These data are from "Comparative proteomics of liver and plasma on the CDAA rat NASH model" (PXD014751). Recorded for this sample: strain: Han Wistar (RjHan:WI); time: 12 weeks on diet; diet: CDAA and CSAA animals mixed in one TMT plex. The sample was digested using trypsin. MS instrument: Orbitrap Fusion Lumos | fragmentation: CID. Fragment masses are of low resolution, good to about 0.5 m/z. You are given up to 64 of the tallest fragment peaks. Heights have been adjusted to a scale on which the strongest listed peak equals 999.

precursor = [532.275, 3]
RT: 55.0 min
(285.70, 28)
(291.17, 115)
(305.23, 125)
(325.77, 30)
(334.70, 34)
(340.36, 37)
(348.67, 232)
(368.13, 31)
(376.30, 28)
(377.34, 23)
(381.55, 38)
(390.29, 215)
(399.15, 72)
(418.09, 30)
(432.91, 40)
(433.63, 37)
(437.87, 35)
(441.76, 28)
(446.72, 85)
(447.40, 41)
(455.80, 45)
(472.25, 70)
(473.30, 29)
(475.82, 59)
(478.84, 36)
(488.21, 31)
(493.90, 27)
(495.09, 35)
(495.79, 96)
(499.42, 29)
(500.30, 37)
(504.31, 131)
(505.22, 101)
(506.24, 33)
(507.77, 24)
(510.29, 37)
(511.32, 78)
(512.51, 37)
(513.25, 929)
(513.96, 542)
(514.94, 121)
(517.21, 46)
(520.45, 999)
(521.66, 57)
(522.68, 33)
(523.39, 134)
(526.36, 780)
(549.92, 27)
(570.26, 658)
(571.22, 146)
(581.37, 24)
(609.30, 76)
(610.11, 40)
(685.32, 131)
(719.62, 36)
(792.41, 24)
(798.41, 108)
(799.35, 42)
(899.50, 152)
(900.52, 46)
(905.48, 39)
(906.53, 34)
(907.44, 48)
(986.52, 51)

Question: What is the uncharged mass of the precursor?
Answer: Taking the proton mass 1.00728 off the m/z and then multiplying by 3 gives 1593.803 Da.

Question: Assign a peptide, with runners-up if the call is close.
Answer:
#1 [TMT6plex]-QNHSTLDPNSPR - near certain

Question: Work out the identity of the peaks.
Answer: 305.23 = b3^2+, 348.67 = b4^2+, 446.72 = b6-18^2+, 455.80 = b6^2+, 472.25 = b2, 493.90 = y9^2+, 504.31 = b7-18^2+, 513.25 = b7^2+, 526.36 = p-18^3+, 570.26 = y5, 571.22 = y5 iso1, 581.37 = a3, 609.30 = b3, 610.11 = b3 iso1, 685.32 = y6, 798.41 = y7, 799.35 = y7 iso1, 899.50 = y8, 900.52 = y8 iso1, 986.52 = y9

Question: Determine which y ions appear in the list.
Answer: y5, y6, y7, y8 and y9.

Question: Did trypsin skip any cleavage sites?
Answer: Count: 0.

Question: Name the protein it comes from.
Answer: Cytochrome P450 2A1 (Cyp2a1, P11711), residues 253 to 264; the same sequence is also encoded elsewhere (other genes: 1).

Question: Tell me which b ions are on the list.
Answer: b2, b3, b4, b6 and b7.